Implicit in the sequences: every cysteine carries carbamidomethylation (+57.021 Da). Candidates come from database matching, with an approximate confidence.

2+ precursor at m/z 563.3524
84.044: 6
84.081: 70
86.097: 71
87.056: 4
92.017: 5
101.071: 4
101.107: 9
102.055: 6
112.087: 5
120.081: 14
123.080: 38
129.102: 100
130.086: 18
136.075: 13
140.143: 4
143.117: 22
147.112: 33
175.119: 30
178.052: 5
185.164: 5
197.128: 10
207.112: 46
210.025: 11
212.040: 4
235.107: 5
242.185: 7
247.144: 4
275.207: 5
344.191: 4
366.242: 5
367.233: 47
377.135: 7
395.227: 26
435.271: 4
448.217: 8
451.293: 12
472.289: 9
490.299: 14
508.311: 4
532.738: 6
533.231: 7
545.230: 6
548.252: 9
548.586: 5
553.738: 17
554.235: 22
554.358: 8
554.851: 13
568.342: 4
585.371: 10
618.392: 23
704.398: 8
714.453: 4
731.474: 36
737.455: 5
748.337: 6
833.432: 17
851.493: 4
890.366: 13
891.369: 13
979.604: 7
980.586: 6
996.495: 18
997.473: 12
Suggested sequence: [Gln->pyro-Glu]-QIGIIKTNKK, 99%
Modifications: cyclisation to pyroglutamate on the N-terminus
Calculated monoisotopic mass: 1124.6917 Da
Mass error: -1.3 ppm
Explained intensity: 59%
Bonds covered: 7 of 9
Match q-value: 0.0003
Measured neutral mass: 1124.690 Da
Order taken from the database: Q1-I2, G3-I4
Identified fragments: 84.044: a1; 84.081: imm(K-NH3); 86.097: imm(L/I); 87.056: imm(N); 101.071: imm(Q); 101.107: imm(K); 129.102: y1-H2O; 130.086: y1-NH3; 147.112: y1; 197.128: a2; 207.112: b2-H2O; 275.207: y2; 344.191: internal KTN; 366.242: y6++; 367.233: a4; 395.227: b4; 451.293: y8++; 472.289: y4-H2O; 490.299: y4; 508.311: b5; 618.392: y5; 714.453: y6-NH3; 731.474: y6; 737.455: b7; 851.493: b8

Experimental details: Organisms in this study: Homo sapiens and Mus musculus. The sample was digested using trypsin. Instrument: Q Exactive.